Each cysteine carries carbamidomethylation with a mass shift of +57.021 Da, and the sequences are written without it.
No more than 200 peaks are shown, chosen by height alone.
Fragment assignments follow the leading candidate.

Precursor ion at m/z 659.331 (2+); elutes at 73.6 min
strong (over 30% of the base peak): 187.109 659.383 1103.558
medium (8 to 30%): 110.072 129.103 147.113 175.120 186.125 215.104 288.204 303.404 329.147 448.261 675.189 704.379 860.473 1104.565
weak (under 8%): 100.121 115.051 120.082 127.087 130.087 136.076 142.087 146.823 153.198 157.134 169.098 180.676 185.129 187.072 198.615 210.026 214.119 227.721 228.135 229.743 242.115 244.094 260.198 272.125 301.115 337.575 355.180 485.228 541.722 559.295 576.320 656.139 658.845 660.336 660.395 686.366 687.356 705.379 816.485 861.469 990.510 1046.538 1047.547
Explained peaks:
147.113: y1
260.198: y2
448.261: y4
576.320: y5
704.379: y6
860.473: y8
1046.538: y10
1103.558: y11
215.104: b2
272.125: b3
329.147: b4
129.103: y1-H2O
130.087: y1-NH3
559.295: y5-NH3
687.356: y6-NH3
187.109: a2
115.051: GG internal
187.072: GE internal
214.119: VGG internal
228.135: VQ internal
244.094: GGE internal
301.115: GGEG internal
705.379: y6 isotope
861.469: y8 isotope
1047.547: y10 isotope
1104.565: y11 isotope
Leading candidate: DVGGEGVQQGMLK, 99%
Modifications: none; Monoisotopic mass: 1316.6395 Da; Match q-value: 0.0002; Protein match: Caseinolytic protease chaperone subunit, isoform C (ClpX, A0A0B4LID7); Residues: 415-427; Measured neutral mass: 1316.647 Da

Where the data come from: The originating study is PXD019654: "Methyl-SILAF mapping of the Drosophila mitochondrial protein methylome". Origin (species): Drosophila melanogaster. enzyme=trypsin. MS2 fragmentation method: HCD.